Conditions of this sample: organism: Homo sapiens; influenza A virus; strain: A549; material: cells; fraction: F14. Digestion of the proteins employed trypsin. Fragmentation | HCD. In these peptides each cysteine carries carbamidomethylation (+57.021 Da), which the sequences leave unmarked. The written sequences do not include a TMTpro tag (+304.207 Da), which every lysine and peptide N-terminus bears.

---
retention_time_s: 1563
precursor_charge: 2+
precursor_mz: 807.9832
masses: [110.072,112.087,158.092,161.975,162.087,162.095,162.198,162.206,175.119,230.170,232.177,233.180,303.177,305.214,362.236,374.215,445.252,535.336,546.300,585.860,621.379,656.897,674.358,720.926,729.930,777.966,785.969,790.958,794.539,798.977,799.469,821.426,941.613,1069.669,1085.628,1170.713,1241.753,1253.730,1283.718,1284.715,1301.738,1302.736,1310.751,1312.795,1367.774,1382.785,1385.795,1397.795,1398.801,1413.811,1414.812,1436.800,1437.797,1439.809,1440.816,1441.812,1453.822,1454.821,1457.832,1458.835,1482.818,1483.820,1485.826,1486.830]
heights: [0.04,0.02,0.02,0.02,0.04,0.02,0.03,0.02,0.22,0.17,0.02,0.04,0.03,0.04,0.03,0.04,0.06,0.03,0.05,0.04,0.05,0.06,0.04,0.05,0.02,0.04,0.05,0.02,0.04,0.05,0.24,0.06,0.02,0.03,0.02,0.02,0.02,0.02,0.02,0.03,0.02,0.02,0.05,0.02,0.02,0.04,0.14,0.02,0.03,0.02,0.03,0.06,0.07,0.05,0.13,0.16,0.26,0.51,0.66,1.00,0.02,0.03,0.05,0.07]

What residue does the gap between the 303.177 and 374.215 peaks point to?
That is a gap of 71.038, so it matches alanine (A) (residue mass 71.037).

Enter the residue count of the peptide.
Number of residues: 9.

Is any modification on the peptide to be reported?
No, none to report.

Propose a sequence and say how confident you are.
GKFQTAAQR 99%

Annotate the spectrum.
175.119: y1 +R
303.177: y2 +Q
374.215: y3 +A
445.252: y4 +A
546.300: y5 +T
674.358: y6 +Q
821.426: y7 +F
1253.730: y8 +K
362.236: b1 +G
794.539: b2 +K
941.613: b3 +F
1069.669: b4 +Q
535.336: b4(2+)
1170.713: b5 +T
585.860: b5(2+)
1241.753: b6 +A
621.379: b6(2+)
1312.795: b7 +A
656.897: b7(2+)
720.926: b8(2+) +Q
158.092: y1-17
798.977: parent-18(2+)
799.469: parent-17(2+)
112.087: immonium R-17
305.214: whole tag